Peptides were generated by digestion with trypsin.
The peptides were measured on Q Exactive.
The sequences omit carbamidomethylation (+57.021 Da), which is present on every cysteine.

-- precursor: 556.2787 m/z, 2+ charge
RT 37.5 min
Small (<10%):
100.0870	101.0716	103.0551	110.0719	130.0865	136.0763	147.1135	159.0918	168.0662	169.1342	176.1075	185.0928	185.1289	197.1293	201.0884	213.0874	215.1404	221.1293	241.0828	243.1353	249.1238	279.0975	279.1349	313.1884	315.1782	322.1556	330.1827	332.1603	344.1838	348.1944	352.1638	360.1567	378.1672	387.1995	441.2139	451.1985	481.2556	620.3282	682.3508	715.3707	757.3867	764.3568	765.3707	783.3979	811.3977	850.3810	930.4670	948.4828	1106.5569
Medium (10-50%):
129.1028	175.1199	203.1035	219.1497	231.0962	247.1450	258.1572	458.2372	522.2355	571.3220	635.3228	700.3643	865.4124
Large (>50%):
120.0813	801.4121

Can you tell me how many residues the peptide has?
Residues: 9.

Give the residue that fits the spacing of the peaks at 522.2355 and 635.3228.
Observed difference: 113.0873. Matching residue: leucine or isoleucine (L/I). Residue mass: 113.0841.

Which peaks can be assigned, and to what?
imm F 120.0813
y1+ 175.1199
internal IA 185.1289
internal AE 201.0884
internal TE-CO 203.1035
internal TE-H2O 213.0874
internal EI-CO 215.1404
a2+ 219.1497
internal FT-CO 221.1293
internal TE 231.0962
internal EI 243.1353
b2+ 247.1450
internal FT 249.1238
y2-CH4SO+ 258.1572
y2+ 322.1556
b3-H2O+ 330.1827
internal TEI 344.1838
b3+ 348.1944
internal FTE-H2O 360.1567
internal FTE 378.1672
y3-CH4SO+ 387.1995
y3+ 451.1985
y4-CH4SO+ 458.2372
y4+ 522.2355
y5-CH4SO+ 571.3220
y5+ 635.3228
y6-CH4SO+ 700.3643
y6+ 764.3568
y7-CH4SO+ 801.4121
y7+ 865.4124
y8-CH4SO+ 948.4828

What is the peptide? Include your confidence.
VFTEIAEM[Oxidation]R
Assignment confidence: confident, 99%
Runners-up: none